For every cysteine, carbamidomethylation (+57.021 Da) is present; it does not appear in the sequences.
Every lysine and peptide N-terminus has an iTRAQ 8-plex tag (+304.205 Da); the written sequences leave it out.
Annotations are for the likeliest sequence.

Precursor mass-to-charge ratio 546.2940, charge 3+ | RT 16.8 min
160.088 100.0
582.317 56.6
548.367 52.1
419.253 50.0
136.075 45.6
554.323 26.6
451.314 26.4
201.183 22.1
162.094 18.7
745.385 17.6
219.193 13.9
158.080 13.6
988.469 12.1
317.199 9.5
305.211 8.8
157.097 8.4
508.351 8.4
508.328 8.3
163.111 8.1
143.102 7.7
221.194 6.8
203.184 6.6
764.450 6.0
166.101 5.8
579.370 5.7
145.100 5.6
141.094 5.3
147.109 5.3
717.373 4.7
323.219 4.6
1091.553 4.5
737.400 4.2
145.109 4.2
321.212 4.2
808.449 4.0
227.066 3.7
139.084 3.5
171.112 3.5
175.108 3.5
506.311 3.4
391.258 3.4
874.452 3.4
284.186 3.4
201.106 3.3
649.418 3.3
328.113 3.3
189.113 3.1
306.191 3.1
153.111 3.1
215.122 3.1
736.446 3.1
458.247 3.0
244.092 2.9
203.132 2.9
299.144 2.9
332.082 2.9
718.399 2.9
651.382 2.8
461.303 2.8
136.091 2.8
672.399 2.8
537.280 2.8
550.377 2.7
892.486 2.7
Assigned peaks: 136.075 (immonium Y), 244.092 (internal QD), 305.211 (intact tag), 391.258 (a1), 419.253 (b1), 451.314 (y1), 548.367 (y2), 554.323 (a2), 582.317 (b2), 649.418 (y3), 717.373 (a3), 745.385 (b3), 764.450 (y4), 892.486 (y5), 988.469 (b5)
First choice: NYYQDTPK
Confidence: 0.99
Chemical formula: C60[13C]14H113N17[15N]2O22
Monoisotopic mass: 1635.8718 Da
Precursor mass error: -7.1 ppm
Backbone bonds with an ion: 7 of 7
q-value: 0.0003
Observed mass: 1635.860 Da
Order not shown by the fragments: none

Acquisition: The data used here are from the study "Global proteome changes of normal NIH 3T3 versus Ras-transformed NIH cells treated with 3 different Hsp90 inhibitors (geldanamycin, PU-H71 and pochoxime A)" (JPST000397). Origin (species): Mus musculus. The proteins were cleaved with trypsin. Source instrument: TripleTOF 5600.